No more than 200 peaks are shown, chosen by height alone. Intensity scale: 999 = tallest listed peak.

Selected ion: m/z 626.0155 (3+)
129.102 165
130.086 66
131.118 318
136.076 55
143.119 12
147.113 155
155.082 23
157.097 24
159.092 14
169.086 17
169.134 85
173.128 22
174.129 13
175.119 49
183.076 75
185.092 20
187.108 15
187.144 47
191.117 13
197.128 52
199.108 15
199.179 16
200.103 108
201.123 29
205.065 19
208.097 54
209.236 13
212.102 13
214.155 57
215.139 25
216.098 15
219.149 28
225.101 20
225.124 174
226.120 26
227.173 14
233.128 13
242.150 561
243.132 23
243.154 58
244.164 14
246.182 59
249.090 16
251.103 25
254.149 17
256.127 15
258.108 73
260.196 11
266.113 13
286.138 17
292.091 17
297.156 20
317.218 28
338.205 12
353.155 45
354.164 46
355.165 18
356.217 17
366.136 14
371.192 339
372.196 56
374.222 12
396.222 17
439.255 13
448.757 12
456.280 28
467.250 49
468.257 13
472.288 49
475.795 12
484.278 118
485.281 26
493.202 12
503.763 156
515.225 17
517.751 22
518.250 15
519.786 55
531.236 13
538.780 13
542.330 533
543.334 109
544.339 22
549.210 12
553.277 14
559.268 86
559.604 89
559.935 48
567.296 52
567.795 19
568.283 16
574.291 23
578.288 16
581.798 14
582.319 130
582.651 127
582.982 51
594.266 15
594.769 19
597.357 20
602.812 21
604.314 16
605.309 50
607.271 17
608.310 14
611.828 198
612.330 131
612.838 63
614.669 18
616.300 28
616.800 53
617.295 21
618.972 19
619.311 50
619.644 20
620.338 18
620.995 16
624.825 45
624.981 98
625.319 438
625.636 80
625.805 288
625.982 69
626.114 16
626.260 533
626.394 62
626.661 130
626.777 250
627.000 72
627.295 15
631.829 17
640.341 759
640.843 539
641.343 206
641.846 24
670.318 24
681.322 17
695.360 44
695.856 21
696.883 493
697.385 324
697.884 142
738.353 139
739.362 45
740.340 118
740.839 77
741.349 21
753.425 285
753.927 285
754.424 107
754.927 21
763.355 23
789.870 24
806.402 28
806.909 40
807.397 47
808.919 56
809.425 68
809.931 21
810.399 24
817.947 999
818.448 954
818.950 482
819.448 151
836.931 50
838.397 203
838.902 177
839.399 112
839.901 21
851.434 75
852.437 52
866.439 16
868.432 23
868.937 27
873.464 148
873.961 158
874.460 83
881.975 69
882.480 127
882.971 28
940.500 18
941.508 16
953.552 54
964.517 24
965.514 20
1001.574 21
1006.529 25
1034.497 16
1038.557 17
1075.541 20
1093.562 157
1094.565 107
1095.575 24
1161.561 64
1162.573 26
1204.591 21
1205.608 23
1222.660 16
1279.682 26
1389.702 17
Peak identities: 817.947: y15++, 818.448: y15++ iso1, 640.341: y12++, 242.150: b2+, 640.843: y12++ iso1, 542.330: y5+, 696.883: y13++, 818.950: y15++ iso2, 371.192: b3+, 697.385: y13++ iso1, 753.927: y14++ iso1, 753.425: y14++, 641.343: y12++ iso2, 611.828: y11++, 225.124: b2-NH3+, 129.102: y1-H2O+, 873.961: y16-NH3++ iso1, 147.113: y1+, 819.448: y15++ iso3, 873.464: y16-NH3++, 697.884: y13++ iso2, 612.330: y11++ iso1, 882.480: y16++ iso1, 484.278: b4+, 543.334: y5+ iso1, 200.103: int. QA, 754.424: y14++ iso2, 874.460: y16-NH3++ iso2, 258.108: int. QE, 881.975: y16++, 809.425: y15-NH3++, 130.086: y1-NH3+, 246.182: y2+, 243.154: b2+ iso1, 214.155: a2+, 372.196: b3+ iso1, 519.786: y9++, 467.250: b4-NH3+, 354.164: b3-NH3+, 317.218: y3+, 456.280: a4+, 226.120: int. PQ, 1279.682: y12+, 485.281: b4+ iso1, 215.139: int. EL-CO, 157.097: int. PS-CO, 641.846: y12++ iso3, 243.132: int. EL, 155.082: int. GP, 544.339: y5+ iso2, 809.931: y15-NH3++ iso1, 754.927: y14++ iso3, 297.156: int. PQA, 597.357: b5+, 185.092: int. PS, 355.165: b3-NH3+ iso1, 620.338: p-NH3+++, 1038.557: y9+, 356.217: int. ELL, 631.829: y12-NH3++, 396.222: int. PQAV, 199.179: int. LL-CO, 1222.660: y11+, 227.173: int. LL, 468.257: b4-NH3+ iso1, 338.205: int. ELL-H2O
Proposed peptides:
- LQELLGPSPQRDPQAVK: firm, 99%
Modifications: none
Chemical formula: C82H138N24O26
Calculated monoisotopic mass: 1875.0214 Da
Error: +1.7 ppm
Backbone bonds with an ion: 11 of 16
From protein: Zinc finger protein 263 (ZNF263, O14978)
Protein's organism: Homo sapiens
Order not fixed by the main ion series: P7-S8, P9-D12, P13-Q14

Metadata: The material is from Homo sapiens. Experimental condition: strain: U2OS; treatment: untreated; time: 0 h; extract: His10-SUMO-2 conjugate purification (denaturing). Cleavage enzyme: trypsin. Fragmentation technique: HCD.